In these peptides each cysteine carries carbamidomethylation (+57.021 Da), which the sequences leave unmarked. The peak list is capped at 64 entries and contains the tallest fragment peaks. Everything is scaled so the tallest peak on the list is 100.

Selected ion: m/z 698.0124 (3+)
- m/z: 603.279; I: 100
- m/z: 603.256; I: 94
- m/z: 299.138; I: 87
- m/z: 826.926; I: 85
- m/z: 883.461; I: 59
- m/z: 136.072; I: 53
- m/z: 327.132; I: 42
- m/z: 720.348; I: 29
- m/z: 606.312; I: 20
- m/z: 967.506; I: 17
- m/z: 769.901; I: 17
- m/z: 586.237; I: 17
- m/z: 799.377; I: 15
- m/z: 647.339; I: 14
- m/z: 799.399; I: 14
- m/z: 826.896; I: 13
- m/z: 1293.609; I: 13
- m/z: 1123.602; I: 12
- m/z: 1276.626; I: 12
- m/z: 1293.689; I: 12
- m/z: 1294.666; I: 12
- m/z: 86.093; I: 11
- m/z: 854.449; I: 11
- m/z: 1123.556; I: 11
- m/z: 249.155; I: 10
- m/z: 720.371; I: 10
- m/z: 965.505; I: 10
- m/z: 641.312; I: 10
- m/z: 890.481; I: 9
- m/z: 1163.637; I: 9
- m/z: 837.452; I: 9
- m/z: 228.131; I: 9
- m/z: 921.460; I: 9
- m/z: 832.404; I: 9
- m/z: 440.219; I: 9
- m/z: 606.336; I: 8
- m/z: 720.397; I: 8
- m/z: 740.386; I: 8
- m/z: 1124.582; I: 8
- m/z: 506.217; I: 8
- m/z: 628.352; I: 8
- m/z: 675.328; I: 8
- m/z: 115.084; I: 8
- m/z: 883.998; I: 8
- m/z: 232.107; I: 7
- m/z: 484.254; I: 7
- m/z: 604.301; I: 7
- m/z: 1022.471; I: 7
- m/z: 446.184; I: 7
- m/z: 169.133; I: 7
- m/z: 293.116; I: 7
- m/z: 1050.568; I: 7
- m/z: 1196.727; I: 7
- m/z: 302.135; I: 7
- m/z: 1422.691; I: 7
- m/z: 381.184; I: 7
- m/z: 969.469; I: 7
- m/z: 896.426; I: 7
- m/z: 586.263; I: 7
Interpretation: YYINVCRPLNPVPGCNR, probability 0.99
Mods: only the fixed ones; Molecular formula: C91H142N28O25S2; Error: +0.5 ppm; Matched intensity: 49%; Backbone bonds with an ion: 8 of 16; Taxon: Homo sapiens; Precursor neutral mass: 2091.015 Da; Order not shown by the fragments: C6-R7, P8-N10, P11-V12, G14-R17
Peaks accounted for:
- m/z: 603.279; I: 100; id: unassigned
- m/z: 603.256; I: 94; id: y5
- m/z: 299.138; I: 87; id: a2
- m/z: 826.926; I: 85; id: unassigned
- m/z: 883.461; I: 59; id: y15++
- m/z: 136.072; I: 53; id: imm. Y
- m/z: 327.132; I: 42; id: b2
- m/z: 720.348; I: 29; id: y12++
- m/z: 606.312; I: 20; id: unassigned
- m/z: 967.506; I: 17; id: unassigned
- m/z: 769.901; I: 17; id: y13++
- m/z: 586.237; I: 17; id: y5-NH3
- m/z: 799.377; I: 15; id: y7
- m/z: 647.339; I: 14; id: unassigned
- m/z: 799.399; I: 14; id: unassigned
- m/z: 826.896; I: 13; id: y14++
- m/z: 1293.609; I: 13; id: b10
- m/z: 1123.602; I: 12; id: unassigned
- m/z: 1276.626; I: 12; id: b10-NH3
- m/z: 1293.689; I: 12; id: unassigned
- m/z: 1294.666; I: 12; id: unassigned
- m/z: 86.093; I: 11; id: imm. L/I
- m/z: 854.449; I: 11; id: unassigned
- m/z: 1123.556; I: 11; id: y10
- m/z: 249.155; I: 10; id: unassigned
- m/z: 720.371; I: 10; id: unassigned
- m/z: 965.505; I: 10; id: unassigned
- m/z: 641.312; I: 10; id: unassigned
- m/z: 890.481; I: 9; id: unassigned
- m/z: 1163.637; I: 9; id: unassigned
- m/z: 837.452; I: 9; id: unassigned
- m/z: 228.131; I: 9; id: int IN
- m/z: 921.460; I: 9; id: unassigned
- m/z: 832.404; I: 9; id: unassigned
- m/z: 440.219; I: 9; id: b3
- m/z: 606.336; I: 8; id: unassigned
- m/z: 720.397; I: 8; id: unassigned
- m/z: 740.386; I: 8; id: unassigned
- m/z: 1124.582; I: 8; id: unassigned
- m/z: 506.217; I: 8; id: y4
- m/z: 628.352; I: 8; id: unassigned
- m/z: 675.328; I: 8; id: unassigned
- m/z: 115.084; I: 8; id: unassigned
- m/z: 883.998; I: 8; id: unassigned
- m/z: 232.107; I: 7; id: unassigned
- m/z: 484.254; I: 7; id: unassigned
- m/z: 604.301; I: 7; id: unassigned
- m/z: 1022.471; I: 7; id: unassigned
- m/z: 446.184; I: 7; id: unassigned
- m/z: 169.133; I: 7; id: unassigned
- m/z: 293.116; I: 7; id: unassigned
- m/z: 1050.568; I: 7; id: unassigned
- m/z: 1196.727; I: 7; id: unassigned
- m/z: 302.135; I: 7; id: y5++
- m/z: 1422.691; I: 7; id: y12-NH3
- m/z: 381.184; I: 7; id: unassigned
- m/z: 969.469; I: 7; id: b7
- m/z: 896.426; I: 7; id: unassigned
- m/z: 586.263; I: 7; id: unassigned

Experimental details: Organism(s): Homo sapiens. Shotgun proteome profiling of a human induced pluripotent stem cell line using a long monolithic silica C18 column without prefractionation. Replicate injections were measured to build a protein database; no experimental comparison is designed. Recorded for this sample: material: induced pluripotent stem cells; strain: 32R1-P32. Digestion of the proteins employed trypsin. Analysis was carried out on TripleTOF 5600.